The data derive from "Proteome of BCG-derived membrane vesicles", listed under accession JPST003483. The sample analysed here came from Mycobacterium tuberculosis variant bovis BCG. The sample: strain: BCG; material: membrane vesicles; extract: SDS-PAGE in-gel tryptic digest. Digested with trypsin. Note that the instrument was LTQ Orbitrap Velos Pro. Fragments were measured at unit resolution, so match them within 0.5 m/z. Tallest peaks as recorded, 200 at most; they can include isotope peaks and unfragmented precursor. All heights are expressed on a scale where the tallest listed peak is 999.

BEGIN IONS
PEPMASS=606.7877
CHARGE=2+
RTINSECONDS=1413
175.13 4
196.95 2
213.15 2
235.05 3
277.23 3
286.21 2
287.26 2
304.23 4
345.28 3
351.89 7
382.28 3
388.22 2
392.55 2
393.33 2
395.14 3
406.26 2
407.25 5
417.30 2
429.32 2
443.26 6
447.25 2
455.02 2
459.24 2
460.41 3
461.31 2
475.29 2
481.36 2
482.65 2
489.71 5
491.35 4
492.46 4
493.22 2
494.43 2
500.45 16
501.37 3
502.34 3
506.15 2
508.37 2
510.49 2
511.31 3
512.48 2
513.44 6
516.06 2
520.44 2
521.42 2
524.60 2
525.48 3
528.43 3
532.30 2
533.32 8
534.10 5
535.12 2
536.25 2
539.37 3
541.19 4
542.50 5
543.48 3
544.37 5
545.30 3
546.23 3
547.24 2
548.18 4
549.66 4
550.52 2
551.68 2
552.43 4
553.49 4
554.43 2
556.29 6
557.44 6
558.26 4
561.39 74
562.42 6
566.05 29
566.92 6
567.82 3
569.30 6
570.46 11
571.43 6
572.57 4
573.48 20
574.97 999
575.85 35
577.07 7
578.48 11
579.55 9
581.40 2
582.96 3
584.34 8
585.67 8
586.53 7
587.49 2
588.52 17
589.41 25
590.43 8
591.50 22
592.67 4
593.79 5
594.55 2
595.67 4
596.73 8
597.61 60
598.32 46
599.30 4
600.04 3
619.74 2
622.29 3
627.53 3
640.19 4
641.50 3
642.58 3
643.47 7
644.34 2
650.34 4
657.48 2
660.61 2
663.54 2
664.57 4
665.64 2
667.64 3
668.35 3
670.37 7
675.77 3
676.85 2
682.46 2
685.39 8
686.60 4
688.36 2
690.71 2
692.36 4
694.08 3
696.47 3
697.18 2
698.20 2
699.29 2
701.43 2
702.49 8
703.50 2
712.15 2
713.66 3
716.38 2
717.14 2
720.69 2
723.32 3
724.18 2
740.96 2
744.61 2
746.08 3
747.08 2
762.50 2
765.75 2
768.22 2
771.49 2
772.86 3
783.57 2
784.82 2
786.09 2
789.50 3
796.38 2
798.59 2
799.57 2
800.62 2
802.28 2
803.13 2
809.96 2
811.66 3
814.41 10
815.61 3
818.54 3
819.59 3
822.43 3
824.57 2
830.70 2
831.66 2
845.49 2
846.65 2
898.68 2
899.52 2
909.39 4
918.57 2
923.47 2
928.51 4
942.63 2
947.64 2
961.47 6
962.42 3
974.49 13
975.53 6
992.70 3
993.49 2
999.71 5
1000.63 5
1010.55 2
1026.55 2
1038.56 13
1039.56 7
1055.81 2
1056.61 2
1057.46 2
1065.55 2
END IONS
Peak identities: 573.48 is y4
Putative peptide: M[Oxidation]SFEELRER (prob. 0.90)
Explained intensity: 1%; Backbone bonds with an ion: 1 of 8; Measured neutral mass: 1211.561 Da